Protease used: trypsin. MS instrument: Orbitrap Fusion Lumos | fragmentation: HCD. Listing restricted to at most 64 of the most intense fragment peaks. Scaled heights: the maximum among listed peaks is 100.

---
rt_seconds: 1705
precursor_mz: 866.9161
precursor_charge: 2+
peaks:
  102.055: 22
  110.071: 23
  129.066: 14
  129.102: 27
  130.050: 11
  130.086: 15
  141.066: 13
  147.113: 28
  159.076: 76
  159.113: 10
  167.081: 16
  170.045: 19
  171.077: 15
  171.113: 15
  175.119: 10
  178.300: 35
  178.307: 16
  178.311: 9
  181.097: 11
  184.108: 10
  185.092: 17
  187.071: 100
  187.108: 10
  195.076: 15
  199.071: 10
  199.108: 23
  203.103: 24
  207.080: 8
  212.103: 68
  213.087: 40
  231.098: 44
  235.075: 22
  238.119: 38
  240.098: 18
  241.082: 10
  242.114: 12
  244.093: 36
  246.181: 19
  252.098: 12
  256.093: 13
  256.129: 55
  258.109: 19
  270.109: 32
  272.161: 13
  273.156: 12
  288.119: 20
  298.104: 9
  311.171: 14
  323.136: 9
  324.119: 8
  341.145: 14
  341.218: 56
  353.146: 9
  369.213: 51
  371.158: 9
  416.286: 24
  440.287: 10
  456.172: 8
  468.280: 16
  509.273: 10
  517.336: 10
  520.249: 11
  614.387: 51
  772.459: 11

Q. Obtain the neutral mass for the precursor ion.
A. It is 1731.818 Da, since (m/z − 1.00728) × 2 gives that value.

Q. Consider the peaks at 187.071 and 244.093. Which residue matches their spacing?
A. The two peaks differ by 57.022; this matches glycine (G), residue mass 57.021.

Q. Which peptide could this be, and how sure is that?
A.
1. DAGETEEQTGTPTGLVK (99%)

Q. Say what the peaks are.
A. Imm-E = 102.055, y(1)-H2O = 129.102, y(1)-NH3 = 130.086, y(1) = 147.113, a(2) = 159.076, b(2) = 187.071, int(GTP-H2O) = 238.119, int(AGE-H2O) = 240.098, b(3) = 244.093, y(2) = 246.181, int(GTP) = 256.129, int(AGE) = 258.109, int(GET-H2O) = 270.109, int(TGL) = 272.161, int(GET) = 288.119, int(PTGL) = 369.213, y(4) = 416.286, b(5)-H2O = 456.172, int(PTGLV) = 468.280, y(5) = 517.336, y(6) = 614.387, y(8) = 772.459

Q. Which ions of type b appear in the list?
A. b2 and b3.

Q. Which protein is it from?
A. RRM domain-containing protein (O3P69_020050, A0AAW0TKU6), residues 608 to 624.

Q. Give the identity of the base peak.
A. Peak m/z 187.071 -> b(2): the first 2 residues (DA), charge 1+.